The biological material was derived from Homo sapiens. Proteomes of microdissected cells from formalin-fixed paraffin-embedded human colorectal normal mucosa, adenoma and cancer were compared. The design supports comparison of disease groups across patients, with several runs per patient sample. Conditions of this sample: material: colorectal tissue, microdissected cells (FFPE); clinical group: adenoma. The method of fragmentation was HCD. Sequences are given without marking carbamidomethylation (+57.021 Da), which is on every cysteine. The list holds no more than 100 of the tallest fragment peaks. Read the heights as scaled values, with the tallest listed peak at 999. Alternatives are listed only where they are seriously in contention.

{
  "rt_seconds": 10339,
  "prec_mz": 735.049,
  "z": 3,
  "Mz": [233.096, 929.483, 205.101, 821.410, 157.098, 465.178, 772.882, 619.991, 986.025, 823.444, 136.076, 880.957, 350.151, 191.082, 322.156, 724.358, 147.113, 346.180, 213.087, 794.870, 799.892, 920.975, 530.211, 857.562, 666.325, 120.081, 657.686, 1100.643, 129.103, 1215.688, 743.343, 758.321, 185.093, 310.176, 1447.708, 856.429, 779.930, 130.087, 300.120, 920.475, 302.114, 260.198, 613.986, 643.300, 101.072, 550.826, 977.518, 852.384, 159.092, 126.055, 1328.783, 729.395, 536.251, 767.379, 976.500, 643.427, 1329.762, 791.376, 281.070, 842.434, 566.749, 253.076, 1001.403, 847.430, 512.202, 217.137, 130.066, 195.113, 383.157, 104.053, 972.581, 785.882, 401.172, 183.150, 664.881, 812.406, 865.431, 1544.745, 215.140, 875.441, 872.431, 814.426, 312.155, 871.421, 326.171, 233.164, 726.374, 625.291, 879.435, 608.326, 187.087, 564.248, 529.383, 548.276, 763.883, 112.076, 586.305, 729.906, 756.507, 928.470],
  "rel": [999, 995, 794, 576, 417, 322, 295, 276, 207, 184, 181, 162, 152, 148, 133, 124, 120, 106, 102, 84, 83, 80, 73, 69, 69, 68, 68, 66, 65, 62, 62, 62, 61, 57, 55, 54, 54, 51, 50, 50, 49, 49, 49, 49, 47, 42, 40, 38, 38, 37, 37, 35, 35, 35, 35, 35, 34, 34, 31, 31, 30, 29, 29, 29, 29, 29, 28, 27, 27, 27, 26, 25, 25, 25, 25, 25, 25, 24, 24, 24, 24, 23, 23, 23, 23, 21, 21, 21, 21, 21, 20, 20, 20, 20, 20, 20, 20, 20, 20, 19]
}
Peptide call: TMLPDSTEIDQDTINRIIK [very high, 99%]
Theoretical neutral mass: 2202.1202 Da
Bonds covered: 14 of 18
Source protein: Collagen alpha-2(VI) chain (COL6A2, P12110)
Location: 218-236
Residues whose order the peaks leave open: T1-M2, T7-E8, I9-D10, R16-I17
Fragment assignments: 147.113 (y1) | 260.198 (y2) | 529.383 (y4) | 643.427 (y5) | 756.507 (y6) | 857.562 (y7) | 972.581 (y8) | 1100.643 (y9) | 550.826 (y9^2) | 664.881 (y11^2) | 779.930 (y13^2) | 823.444 (y14^2) | 880.957 (y15^2) | 929.483 (y16^2) | 619.991 (y16^3) | 986.025 (y17^2) | 657.686 (y17^3) | 233.096 (b2) | 346.180 (b3) | 129.103 (y1-H2O) | 130.087 (y1-NH3) | 920.475 (y16-H2O^2) | 920.975 (y16-NH3^2) | 977.518 (y17-NH3^2) | 205.101 (a2) | 185.093 (PD-CO internal) | 213.087 (PD internal) | 215.140 (TI internal) | 300.120 (PDS internal) | 326.171 (LPD internal) | 530.211 (PDSTE internal) | 101.072 (Q immonium) | 104.053 (M immonium)